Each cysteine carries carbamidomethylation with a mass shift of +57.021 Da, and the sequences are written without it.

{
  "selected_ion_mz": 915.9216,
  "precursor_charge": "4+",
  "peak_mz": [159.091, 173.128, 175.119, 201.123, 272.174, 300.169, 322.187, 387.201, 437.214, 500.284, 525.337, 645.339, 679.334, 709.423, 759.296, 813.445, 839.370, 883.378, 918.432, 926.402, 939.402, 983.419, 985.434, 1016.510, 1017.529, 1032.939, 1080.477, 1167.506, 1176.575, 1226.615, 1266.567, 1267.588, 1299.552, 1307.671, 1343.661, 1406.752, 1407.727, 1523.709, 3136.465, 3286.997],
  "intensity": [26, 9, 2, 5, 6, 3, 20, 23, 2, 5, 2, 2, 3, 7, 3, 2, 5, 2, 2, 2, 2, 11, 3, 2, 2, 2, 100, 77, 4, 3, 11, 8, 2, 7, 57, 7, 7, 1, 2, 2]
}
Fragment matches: 175.119 y1 +R, 322.187 y2 +F, 437.214 y3 +D, 679.334 y5 +LE, 839.370 y6 +C, 926.402 y7 +S, 983.419 y8 +G, 1080.477 y9 +P, 1167.506 y10 +S, 1266.567 y11 +V, 201.123 b2 +SL, 387.201 b3 +W, 500.284 b4 +I, 173.128 a2, 272.174 internal LW-CO, 300.169 internal LW, 159.091 W immonium
Proposed peptide: SLWIGYSFLM(+15.99)HTAAGDEGGGQSLVSPGSCLEDFR 0.90
Mods: oxidation on M10
Formula: C160H238N42O53S2
Error: -2.4 ppm
Bond coverage: 13 of 33
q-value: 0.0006
Source protein: Collagen alpha-2(IV) chain (COL4A2, P08572)
Position in protein: 1618-1651
Residues the ladder does not order: S1-L2, G5-L23, L30-E31

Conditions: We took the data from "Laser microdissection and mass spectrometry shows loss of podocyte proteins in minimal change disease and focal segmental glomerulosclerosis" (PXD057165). Sample organism: Homo sapiens. Sample details: material: kidney glomeruli (laser-microdissected, FFPE biopsy); clinical group: membranous nephropathy. Proteolysis: trypsin. The data come from Q Exactive.